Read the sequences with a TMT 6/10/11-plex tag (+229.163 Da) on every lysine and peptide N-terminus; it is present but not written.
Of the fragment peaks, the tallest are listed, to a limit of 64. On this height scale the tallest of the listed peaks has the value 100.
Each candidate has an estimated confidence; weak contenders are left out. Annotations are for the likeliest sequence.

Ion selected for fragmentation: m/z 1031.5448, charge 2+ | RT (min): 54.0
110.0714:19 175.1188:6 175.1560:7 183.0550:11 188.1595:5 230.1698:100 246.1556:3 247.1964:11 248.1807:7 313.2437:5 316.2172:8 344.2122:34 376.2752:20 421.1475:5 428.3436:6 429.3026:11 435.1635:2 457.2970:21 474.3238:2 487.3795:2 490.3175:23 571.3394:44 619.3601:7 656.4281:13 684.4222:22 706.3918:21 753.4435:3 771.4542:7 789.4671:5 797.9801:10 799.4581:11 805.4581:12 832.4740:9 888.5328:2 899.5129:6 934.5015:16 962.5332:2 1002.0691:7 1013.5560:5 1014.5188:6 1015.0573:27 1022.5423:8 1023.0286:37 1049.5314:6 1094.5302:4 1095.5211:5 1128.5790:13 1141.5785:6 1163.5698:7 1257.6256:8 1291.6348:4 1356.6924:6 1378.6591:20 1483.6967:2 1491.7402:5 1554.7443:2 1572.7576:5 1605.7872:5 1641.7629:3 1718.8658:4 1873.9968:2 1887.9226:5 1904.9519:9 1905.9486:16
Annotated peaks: 376.2752: y1 | 490.3175: y2 | 619.3601: y3 | 706.3918: y4 | 805.4581: y5 | 934.5015: y6 | 1049.5314: y7 | 1163.5698: y8 | 1291.6348: y9 | 1378.6591: y10 | 1491.7402: y11 | 1605.7872: y12 | 1718.8658: y13 | 344.2122: b1 | 457.2970: b2 | 571.3394: b3 | 684.4222: b4 | 771.4542: b5 | 899.5129: b6 | 1013.5560: b7 | 1128.5790: b8 | 1257.6256: b9 | 1356.6924: b10 | 1572.7576: b12 | 753.4435: b5-H2O | 1554.7443: b12-H2O | 316.2172: a1 | 429.3026: a2 | 656.4281: a4 | 1022.5423: precursor-H2O^2+ | 1023.0286: precursor-NH3^2+ | 230.1698: cleaved tag
What it could be:
- NLNISQNDEVSENK: 99%
Mods: only the fixed ones
Monoisotopic mass: 2061.0744 Da
Error: +0.3 ppm
Bonds covered: 13 of 13
Protein: Rhoptry protein (PF3D7_1466900, Q8IKG8)
Location: 1172-1185
Protein's organism: Plasmodium falciparum
Neutral mass: 2061.075 Da

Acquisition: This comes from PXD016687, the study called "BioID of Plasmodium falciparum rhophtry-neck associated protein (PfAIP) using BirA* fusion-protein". The sample was obtained from Plasmodium falciparum. The sample: material: schizont-infected erythrocytes; genotype: PfAIP-2xFKBP-GFP with mCherry-FRB-BirA* ligase; extract: streptavidin enrichment of biotinylated proteins; method: TMT labelling, nanoLC-MS/MS Q Exactive Plus, positive DDA; mixed samples: rapalog-treated and untreated. The proteins underwent trypsin digestion.